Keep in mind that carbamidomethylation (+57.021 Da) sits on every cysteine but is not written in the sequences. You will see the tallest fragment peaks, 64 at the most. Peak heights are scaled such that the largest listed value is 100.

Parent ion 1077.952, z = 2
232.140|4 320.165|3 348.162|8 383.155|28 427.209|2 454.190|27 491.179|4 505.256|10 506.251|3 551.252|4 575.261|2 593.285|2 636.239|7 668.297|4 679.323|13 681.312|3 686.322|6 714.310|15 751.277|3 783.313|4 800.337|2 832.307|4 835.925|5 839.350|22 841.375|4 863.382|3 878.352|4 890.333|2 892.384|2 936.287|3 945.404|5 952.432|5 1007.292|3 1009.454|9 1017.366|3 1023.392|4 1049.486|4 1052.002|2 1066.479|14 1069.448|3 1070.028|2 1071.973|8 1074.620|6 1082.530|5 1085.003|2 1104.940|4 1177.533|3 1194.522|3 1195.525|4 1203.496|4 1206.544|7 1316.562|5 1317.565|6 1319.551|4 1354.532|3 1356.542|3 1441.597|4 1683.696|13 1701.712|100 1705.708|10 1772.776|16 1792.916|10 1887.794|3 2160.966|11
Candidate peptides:
  (-17.03)-QGVDAPYSCQGGICSSCLGR (0.99)
Modified residues: cyclisation to pyroglutamate on the N-terminus; Chemical formula: C86H135N27O32S3; Calculated mass: 2153.8929 Da; Intensity explained: 64%; Backbone bonds with an ion: 13 of 19; Protein match: Ring-1,2-phenylacetyl-CoA epoxidase subunit PaaE (SAMN05444388_101898, A0A1M5HKE0); Measured neutral mass: 2153.889 Da; Order taken from the database: Q1-V3, S8-C9, C17-L18, G19-R20
Matched peaks: 232.140 y2 | 383.155 b4 | 454.190 b5 | 505.256 y4 | 551.252 b6 | 575.261 y5-NH3 | 679.323 y6 | 714.310 b7 | 839.350 y7 | 878.352 y16-NH3++ | 952.432 y8 | 1009.454 y9 | 1066.479 y10 | 1069.448 parent-NH3++ | 1194.522 y11 | 1195.525 y11 iso1 | 1316.562 b13 | 1317.565 b13 iso1 | 1441.597 y13 | 1683.696 y15-H2O | 1701.712 y15 | 1772.776 y16 | 1887.794 y17

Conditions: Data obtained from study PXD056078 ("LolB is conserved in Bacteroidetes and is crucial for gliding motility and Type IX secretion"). This one is from Flavobacterium johnsoniae. Digestion: trypsin. Acquisition instrument: timsTOF Pro.